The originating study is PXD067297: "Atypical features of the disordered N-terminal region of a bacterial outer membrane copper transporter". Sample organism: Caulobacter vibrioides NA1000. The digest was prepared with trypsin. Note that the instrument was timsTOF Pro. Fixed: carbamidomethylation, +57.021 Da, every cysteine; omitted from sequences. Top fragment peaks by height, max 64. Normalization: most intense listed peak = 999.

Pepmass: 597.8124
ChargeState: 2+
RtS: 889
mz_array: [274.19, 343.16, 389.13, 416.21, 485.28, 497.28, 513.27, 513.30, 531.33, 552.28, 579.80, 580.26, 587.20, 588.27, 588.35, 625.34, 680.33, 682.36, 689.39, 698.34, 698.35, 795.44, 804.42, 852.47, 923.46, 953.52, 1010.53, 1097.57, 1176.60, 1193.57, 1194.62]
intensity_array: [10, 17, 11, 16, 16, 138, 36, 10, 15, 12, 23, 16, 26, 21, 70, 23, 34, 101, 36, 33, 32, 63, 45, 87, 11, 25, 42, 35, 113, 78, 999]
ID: PSGTGLGQPGAPR
Certainty: 0.99
Also possible: n/a
Formula: C50H83N17O17; Share of listed intensity explained: 76%; Backbone bonds with an ion: 9 of 12; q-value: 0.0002; Source protein: TonB-dependent receptor (CCNA_00210, A0A0H3C4Q2); Precursor neutral mass: 1193.610 Da; Specificity: one end was not made by the enzyme
Peak annotations:
1194.62 → parent+
497.28 → y5+
682.36 → y7+
852.47 → y9+
795.44 → y8+
1010.53 → y11+
513.27 → b6+
1097.57 → y12+
680.33 → b8-H2O+
698.35 → b8+
953.52 → y10+
625.34 → y6+
343.16 → b4+
485.28 → a6+
552.28 → b7-H2O+
923.46 → b11+